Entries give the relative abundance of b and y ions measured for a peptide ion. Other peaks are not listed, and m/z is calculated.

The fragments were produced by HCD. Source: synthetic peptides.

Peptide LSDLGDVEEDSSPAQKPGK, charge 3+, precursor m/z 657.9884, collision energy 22
```text
929.9369 | 66 (y18^2)
886.4209 | 100 (y17^2)
828.9074 | 27 (y16^2)
772.3654 | 88 (y15^2)
743.8546 | 12 (y14^2)
725.4304 | 8 (y7)
700.3512 | 2 (b7)
686.3412 | 8 (y13^2)
636.8069 | 6 (y12^2)
601.2828 | 5 (b6)
572.2856 | 2 (y11^2)
486.2558 | 4 (b5)
450.2509 | 3 (y9^2)
429.2344 | 11 (b4)
406.7349 | 2 (y8^2)
363.2189 | 6 (y7^2)
316.1503 | 24 (b3)
301.1870 | 4 (y3)
201.1234 | 33 (b2)
147.1128 | 1 (y1)
```

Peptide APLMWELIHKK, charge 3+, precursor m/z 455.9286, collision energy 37
```text
1197.6813 | 2 (y9)
1084.5972 | 13 (y8)
953.5567 | 44 (y7)
767.4774 | 40 (y6)
728.3436 | 3 (b6)
638.4348 | 40 (y5)
599.3443 | 3 (y9^2)
542.8022 | 12 (y8^2)
525.3508 | 39 (y4)
477.2820 | 15 (y7^2)
413.2217 | 2 (b4)
412.2667 | 100 (y3)
319.7210 | 4 (y5^2)
282.1812 | 16 (b3)
275.2078 | 46 (y2)
263.1790 | 4 (y4^2)
206.6370 | 6 (y3^2)
169.0972 | 41 (b2)
147.1128 | 21 (y1)
```

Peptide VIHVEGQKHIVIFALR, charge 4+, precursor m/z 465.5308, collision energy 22
```text
718.4610 | 63 (y6)
677.4037 | 25 (b12^2)
620.8617 | 84 (b11^2)
619.3926 | 75 (y5)
587.3492 | 30 (y15^3)
578.3297 | 5 (b5)
571.3275 | 76 (b10^2)
549.6545 | 96 (y14^3)
514.7855 | 39 (b9^2)
506.3085 | 100 (y4)
503.9682 | 10 (y13^3)
500.9610 | 9 (b13^3)
451.9382 | 23 (b12^3)
449.2871 | 3 (b4)
427.9312 | 4 (y11^3)
414.2435 | 52 (b11^3)
381.2207 | 14 (b10^3)
359.2401 | 42 (y3)
350.2187 | 8 (b3)
310.2000 | 26 (y5^2)
288.2030 | 11 (y2)
253.6579 | 19 (y4^2)
213.1598 | 84 (b2)
175.1190 | 2 (y1)
```

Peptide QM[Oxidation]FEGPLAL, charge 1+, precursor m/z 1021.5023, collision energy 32
```text
890.4077 | 28 (b8)
599.3399 | 25 (y6)
552.2123 | 34 (b4)
470.2973 | 50 (y5)
423.1697 | 41 (b3)
413.2758 | 100 (y4)
276.1013 | 69 (b2)
```

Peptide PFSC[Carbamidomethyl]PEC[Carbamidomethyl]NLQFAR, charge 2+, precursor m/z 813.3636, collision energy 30
```text
1381.5988 | 41 (y11)
1294.5667 | 12 (y10)
1134.5360 | 100 (y9)
1037.4833 | 5 (y8)
908.4407 | 18 (y7)
748.4100 | 5 (y6)
647.7870 | 6 (y10^2)
567.7717 | 20 (y9^2)
521.2831 | 7 (y4)
492.1911 | 18 (b4)
393.2245 | 6 (y3)
332.1605 | 20 (b3)
246.1561 | 4 (y2)
245.1284 | 29 (b2)
175.1190 | 13 (y1)
```

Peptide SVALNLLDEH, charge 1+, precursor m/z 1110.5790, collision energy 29
```text
955.5095 | 19 (b9)
924.4785 | 45 (y8)
853.4414 | 36 (y7)
826.4669 | 26 (b8)
740.3574 | 63 (y6)
711.4399 | 10 (b7)
626.3144 | 60 (y5)
598.3559 | 71 (b6)
513.2303 | 100 (y4)
485.2718 | 45 (b5)
400.1463 | 93 (y3)
371.2289 | 24 (b4)
285.1194 | 38 (y2)
258.1448 | 46 (b3)
187.1077 | 12 (b2)
156.0768 | 52 (y1)
```

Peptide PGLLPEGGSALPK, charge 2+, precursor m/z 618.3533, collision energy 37
```text
1138.6466 | 4 (y12)
968.5411 | 2 (y10)
879.4570 | 2 (b10)
855.4570 | 36 (y9)
808.4199 | 2 (b9)
758.4043 | 2 (y8)
629.3617 | 7 (y7)
572.3402 | 1 (y6)
515.3188 | 2 (y5)
428.2322 | 6 (y9^2)
381.2496 | 8 (b4)
357.2496 | 5 (y3)
268.1656 | 100 (b3)
244.1656 | 30 (y2)
155.0815 | 58 (b2)
147.1128 | 13 (y1)
```

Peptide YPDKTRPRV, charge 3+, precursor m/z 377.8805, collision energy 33
```text
871.5108 | 1 (y7)
628.3889 | 1 (y5)
527.3412 | 1 (y4)
484.7854 | 100 (y8^2)
436.2591 | 55 (y7^2)
378.7456 | 50 (y6^2)
376.1503 | 1 (b3)
371.2401 | 9 (y3)
314.6981 | 3 (y5^2)
261.1234 | 1 (b2)
```